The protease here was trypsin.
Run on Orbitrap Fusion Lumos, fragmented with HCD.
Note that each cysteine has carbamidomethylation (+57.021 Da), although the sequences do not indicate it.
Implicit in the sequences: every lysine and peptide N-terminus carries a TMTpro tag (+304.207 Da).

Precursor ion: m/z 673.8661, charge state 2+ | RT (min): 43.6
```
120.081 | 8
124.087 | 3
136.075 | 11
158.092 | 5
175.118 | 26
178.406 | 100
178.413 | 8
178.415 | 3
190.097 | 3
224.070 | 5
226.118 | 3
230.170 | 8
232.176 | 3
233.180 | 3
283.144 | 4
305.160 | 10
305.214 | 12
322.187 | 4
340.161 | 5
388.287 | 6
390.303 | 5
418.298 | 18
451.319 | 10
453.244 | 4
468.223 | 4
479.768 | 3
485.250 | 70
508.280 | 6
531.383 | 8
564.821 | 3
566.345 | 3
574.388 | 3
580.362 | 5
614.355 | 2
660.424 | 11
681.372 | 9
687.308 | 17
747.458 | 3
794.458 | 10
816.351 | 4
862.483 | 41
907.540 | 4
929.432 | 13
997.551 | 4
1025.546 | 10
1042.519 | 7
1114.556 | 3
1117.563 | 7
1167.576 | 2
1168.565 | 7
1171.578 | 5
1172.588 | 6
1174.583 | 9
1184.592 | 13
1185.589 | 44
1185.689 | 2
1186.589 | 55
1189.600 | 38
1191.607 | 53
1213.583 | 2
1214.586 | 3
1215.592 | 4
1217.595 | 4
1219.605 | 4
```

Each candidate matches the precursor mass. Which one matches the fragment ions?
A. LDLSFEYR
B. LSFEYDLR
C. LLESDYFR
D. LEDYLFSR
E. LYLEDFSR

Choice C (LLESDYFR).

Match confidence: very high, 99%
Fragment ions:
175.118	y1
322.187	y2
485.250	y3
687.308	y5
816.351	y6
929.432	y7
418.298	b1
531.383	b2
660.424	b3
747.458	b4
862.483	b5
1025.546	b6
158.092	y1-NH3
305.160	y2-NH3
468.223	y3-NH3
390.303	a1
997.551	a6
120.081	imm. F
136.075	imm. Y
305.214	tag ion